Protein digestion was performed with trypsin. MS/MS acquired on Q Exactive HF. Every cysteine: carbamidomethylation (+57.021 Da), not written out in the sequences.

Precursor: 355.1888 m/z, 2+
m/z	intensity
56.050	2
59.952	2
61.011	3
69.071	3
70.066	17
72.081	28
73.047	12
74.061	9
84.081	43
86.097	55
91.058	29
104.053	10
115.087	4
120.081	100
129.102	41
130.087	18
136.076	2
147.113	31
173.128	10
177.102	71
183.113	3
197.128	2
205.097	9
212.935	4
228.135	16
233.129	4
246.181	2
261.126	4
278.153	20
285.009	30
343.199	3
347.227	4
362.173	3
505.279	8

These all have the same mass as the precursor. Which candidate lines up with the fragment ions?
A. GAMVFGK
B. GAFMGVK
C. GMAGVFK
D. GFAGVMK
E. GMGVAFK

(D)
Matched b and y fragment ions: 1 for A, 2 for B, 1 for C, 4 for D and 1 for E.

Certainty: 0.95
What each peak is:
m/z 147.113: y1
m/z 278.153: y2
m/z 505.279: y5
m/z 205.097: b2
m/z 129.102: y1-H2O
m/z 130.087: y1-NH3
m/z 261.126: y2-NH3
m/z 177.102: a2
m/z 228.135: internal AGV
m/z 72.081: Imm-V
m/z 84.081: Imm-K-NH3
m/z 104.053: Imm-M
m/z 120.081: Imm-F